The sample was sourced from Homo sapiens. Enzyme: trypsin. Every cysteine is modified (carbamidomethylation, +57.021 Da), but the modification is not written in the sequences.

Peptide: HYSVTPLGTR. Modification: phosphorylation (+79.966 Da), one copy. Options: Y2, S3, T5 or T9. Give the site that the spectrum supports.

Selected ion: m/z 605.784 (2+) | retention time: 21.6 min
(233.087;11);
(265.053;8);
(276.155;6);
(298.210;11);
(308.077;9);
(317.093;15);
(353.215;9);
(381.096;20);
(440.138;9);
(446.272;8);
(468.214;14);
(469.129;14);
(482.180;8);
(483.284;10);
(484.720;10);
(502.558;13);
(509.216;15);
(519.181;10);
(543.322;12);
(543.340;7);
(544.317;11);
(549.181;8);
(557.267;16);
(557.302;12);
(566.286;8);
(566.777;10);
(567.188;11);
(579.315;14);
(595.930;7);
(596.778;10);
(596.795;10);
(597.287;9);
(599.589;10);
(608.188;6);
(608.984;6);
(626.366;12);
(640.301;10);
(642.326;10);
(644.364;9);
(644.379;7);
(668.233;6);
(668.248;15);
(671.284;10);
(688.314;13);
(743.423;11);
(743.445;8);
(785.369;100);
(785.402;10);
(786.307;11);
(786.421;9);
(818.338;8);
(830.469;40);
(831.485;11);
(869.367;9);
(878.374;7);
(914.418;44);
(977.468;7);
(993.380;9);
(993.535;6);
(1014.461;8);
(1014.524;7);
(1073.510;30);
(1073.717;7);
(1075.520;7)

Site = Y2; peptide = HY[Phospho]SVTPLGTR. The evidence from b2 at 381.096 and y8 at 830.469 fits Y2 and not S3. Checked against b2 at 381.096, b4 at 567.188 and y8 at 830.469: Y2 fits, no fit for T5. The assignment to Y2 agrees with b2 at 381.096, b5 at 668.248 and y8 at 830.469, while the assignment to T9 does not.

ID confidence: confident
Fragment matches: y4 446.272, y5 543.322, y6 644.379, y7 743.445, y8 830.469, y9 1073.510, b2 381.096, b4 567.188, b5 668.248, b7 878.374, y6-H2O 626.366, b4-H2O 549.181, a3 440.138, p-H2O^2 596.778